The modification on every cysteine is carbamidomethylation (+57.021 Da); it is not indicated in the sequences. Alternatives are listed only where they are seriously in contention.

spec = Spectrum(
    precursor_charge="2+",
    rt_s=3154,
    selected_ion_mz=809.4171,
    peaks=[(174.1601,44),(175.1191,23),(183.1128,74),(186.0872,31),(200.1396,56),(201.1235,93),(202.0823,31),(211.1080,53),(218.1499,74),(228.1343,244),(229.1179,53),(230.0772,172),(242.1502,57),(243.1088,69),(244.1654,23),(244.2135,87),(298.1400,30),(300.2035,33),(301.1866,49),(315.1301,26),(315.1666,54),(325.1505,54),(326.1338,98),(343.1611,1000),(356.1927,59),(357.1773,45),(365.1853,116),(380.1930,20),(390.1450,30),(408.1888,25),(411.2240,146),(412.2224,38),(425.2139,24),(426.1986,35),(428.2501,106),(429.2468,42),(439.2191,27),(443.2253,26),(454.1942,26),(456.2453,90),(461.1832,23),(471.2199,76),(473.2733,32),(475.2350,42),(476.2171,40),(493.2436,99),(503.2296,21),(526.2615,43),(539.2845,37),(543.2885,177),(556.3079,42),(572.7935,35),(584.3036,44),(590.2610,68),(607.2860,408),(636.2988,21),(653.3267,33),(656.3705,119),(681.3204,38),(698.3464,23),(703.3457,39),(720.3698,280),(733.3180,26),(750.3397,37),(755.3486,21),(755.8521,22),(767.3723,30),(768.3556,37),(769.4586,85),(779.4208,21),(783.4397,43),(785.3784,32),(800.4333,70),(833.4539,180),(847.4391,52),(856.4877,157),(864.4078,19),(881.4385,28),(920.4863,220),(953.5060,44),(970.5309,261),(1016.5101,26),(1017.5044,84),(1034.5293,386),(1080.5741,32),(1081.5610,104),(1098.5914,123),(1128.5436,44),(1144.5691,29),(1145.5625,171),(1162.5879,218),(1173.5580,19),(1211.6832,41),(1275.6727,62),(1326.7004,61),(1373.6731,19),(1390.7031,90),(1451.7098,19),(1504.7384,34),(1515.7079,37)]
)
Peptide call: INDLQNSLINQM(ox)AK
Assignment confidence: 0.99
Modified residues: oxidation on M12
Formula: C67H116N20O24S
Mass error: +0.3 ppm
Matched intensity: 81%
From protein: SEC-24 protein, putative (EHI_148630, A0A8U0WPP6)
Position in protein: 456-469
Species: Entamoeba histolytica
Measured neutral mass: 1616.820 Da
Stretches of unproven order: A13-K14
Fragment annotation:
200.1396 a2
201.1235 y2-NH3
202.0823 internal NS
211.1080 b2-NH3
218.1499 y2
228.1343 b2
229.1179 internal DL
230.0772 internal ND
242.1502 internal LQ
243.1088 internal QN
301.1866 y3-CH4SO
315.1666 a3
325.1505 b3-H2O
326.1338 b3-NH3
343.1611 b3
356.1927 internal LQN
357.1773 internal DLQ
365.1853 y3
390.1450 internal NQM(ox)
428.2501 a4
429.2468 y4-CH4SO
439.2191 b4-NH3
443.2253 internal LQNS
456.2453 b4
461.1832 internal NQM(ox)A
471.2199 internal NDLQ
475.2350 y4-H2O
476.2171 y4-NH3
493.2436 y4
503.2296 internal INQM(ox)
543.2885 y5-CH4SO
556.3079 a5
572.7935 y10-H2O^2
584.3036 b5
590.2610 y5-NH3
607.2860 y5
656.3705 y6-CH4SO
681.3204 b6-NH3
698.3464 b6
703.3457 y6-NH3
720.3698 y6
767.3723 b7-H2O
768.3556 b7-NH3
769.4586 y7-CH4SO
785.3784 b7
833.4539 y7
856.4877 y8-CH4SO
881.4385 b8-NH3
920.4863 y8
970.5309 y9-CH4SO
1016.5101 y9-H2O
1017.5044 y9-NH3
1034.5293 y9
1098.5914 y10-CH4SO
1144.5691 y10-H2O
1145.5625 y10-NH3
1162.5879 y10
1275.6727 y11
1326.7004 y12-CH4SO
1373.6731 y12-NH3
1390.7031 y12
1504.7384 y13

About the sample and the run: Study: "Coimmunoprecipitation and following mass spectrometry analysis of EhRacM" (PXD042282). The sample was sourced from Entamoeba histolytica HM-1:IMSS. Sample details: strain: HM-1:IMSS; material: trophozoites; genotype: HA-EhRacM overexpression; treatment: DSP crosslinking; medium: BIS medium; extract: anti-HA co-immunoprecipitation eluate. Proteins were cut into peptides with trypsin. The instrument used was Orbitrap Fusion Lumos.